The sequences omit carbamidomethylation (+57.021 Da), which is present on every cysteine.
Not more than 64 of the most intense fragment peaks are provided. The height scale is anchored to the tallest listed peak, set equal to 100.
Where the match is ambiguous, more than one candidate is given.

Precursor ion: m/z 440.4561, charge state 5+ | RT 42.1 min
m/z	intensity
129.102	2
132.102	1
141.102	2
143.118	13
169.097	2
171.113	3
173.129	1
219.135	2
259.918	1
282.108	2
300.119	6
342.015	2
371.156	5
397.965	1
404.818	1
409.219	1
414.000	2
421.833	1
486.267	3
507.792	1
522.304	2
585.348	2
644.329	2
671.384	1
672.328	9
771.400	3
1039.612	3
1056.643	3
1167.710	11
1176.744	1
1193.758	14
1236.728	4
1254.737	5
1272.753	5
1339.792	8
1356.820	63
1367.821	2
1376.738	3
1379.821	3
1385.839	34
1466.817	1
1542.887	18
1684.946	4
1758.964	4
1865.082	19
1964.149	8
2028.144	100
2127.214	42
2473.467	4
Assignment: AVLRTDGEPRARLGALLARY, probability 90%
PTMs: none | Elemental formula: C96H164N32O27 | Error: -0.1 ppm | Intensity explained: 60% | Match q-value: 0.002 | Protein match: Cholecystokinin (Cck, P09240) | Protein's organism: Mus musculus | Observed mass: 2197.244 Da | Residues the ladder does not order: L3-R4, T5-D6, G7-E8, P9-L16, A18-Y20
Interpreted peaks: 2028.144 y18; 1356.820 y12; 2127.214 y19; 1542.887 y14; 143.118 a2; 1339.792 y12-NH3; 1758.964 y16; 486.267 LRTD internal; 171.113 b2; 522.304 y4; 409.219 y3

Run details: Taxon: Mus musculus. Protease digestion: not performed. The mass spectrometer was Q Exactive.